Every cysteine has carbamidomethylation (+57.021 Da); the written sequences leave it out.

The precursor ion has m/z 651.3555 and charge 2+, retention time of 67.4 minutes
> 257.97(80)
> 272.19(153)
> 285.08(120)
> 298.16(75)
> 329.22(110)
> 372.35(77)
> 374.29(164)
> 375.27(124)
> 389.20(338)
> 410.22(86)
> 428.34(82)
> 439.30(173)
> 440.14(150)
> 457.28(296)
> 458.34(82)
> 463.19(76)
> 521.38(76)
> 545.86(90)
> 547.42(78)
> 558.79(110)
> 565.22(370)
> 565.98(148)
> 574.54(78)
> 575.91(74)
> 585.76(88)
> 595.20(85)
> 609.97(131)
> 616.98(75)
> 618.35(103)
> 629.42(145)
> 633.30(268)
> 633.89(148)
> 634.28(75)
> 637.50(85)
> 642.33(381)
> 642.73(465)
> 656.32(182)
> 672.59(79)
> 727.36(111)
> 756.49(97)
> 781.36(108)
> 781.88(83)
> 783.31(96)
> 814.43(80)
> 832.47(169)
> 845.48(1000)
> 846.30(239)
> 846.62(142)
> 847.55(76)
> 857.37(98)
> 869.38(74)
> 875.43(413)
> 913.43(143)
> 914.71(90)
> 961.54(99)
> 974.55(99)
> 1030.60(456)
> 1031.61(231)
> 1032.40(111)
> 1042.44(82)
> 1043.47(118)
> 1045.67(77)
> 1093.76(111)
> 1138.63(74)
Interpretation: TAVGQPM[+15.9949]LVELK [0.99]
PTMs: oxidation on M7
Formula: C57H100N14O18S
Mass error: -7.4 ppm
Explained intensity: 44%
Bond coverage: 7 of 11
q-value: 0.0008
Species: Prymnesium parvum
Observed mass: 1300.696 Da
Residues the ladder does not order: T1-A2, P6-L8, L11-K12
Peak annotations:
> 257.97(80) (n/a)
> 272.19(153) (b3)
> 285.08(120) (n/a)
> 298.16(75) (n/a)
> 329.22(110) (b4)
> 372.35(77) (y3-NH3)
> 374.29(164) (n/a)
> 375.27(124) (n/a)
> 389.20(338) (y3)
> 410.22(86) (n/a)
> 428.34(82) (n/a)
> 439.30(173) (b5-H2O)
> 440.14(150) (n/a)
> 457.28(296) (b5)
> 458.34(82) (b5 isotope)
> 463.19(76) (n/a)
> 521.38(76) (n/a)
> 545.86(90) (n/a)
> 547.42(78) (n/a)
> 558.79(110) (n/a)
> 565.22(370) (y10++)
> 565.98(148) (n/a)
> 574.54(78) (n/a)
> 575.91(74) (n/a)
> 585.76(88) (n/a)
> 595.20(85) (n/a)
> 609.97(131) (n/a)
> 616.98(75) (n/a)
> 618.35(103) (n/a)
> 629.42(145) (n/a)
> 633.30(268) (n/a)
> 633.89(148) (n/a)
> 634.28(75) (n/a)
> 637.50(85) (n/a)
> 642.33(381) (n/a)
> 642.73(465) (p-H2O++)
> 656.32(182) (n/a)
> 672.59(79) (n/a)
> 727.36(111) (n/a)
> 756.49(97) (n/a)
> 781.36(108) (n/a)
> 781.88(83) (n/a)
> 783.31(96) (n/a)
> 814.43(80) (b8)
> 832.47(169) (n/a)
> 845.48(1000) (y7)
> 846.30(239) (y7 isotope)
> 846.62(142) (n/a)
> 847.55(76) (n/a)
> 857.37(98) (n/a)
> 869.38(74) (n/a)
> 875.43(413) (n/a)
> 913.43(143) (b9)
> 914.71(90) (n/a)
> 961.54(99) (n/a)
> 974.55(99) (n/a)
> 1030.60(456) (y9)
> 1031.61(231) (y9 isotope)
> 1032.40(111) (n/a)
> 1042.44(82) (b10)
> 1043.47(118) (n/a)
> 1045.67(77) (n/a)
> 1093.76(111) (n/a)
> 1138.63(74) (b11-NH3)

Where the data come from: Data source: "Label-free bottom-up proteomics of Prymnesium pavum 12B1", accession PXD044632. In terms of species, the sample is from Prymnesium parvum. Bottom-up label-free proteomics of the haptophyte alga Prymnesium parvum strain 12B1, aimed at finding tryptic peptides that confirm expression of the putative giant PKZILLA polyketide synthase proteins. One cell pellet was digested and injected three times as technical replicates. Sample details: strain: 12B1; material: lyophilized cell pellet; extract: tryptic peptides (urea/SDS lysate). For digestion, trypsin was used. Fragmentation was carried out by CID, with Orbitrap Fusion as the instrument. MS2 resolution: low (0.5 m/z tolerance).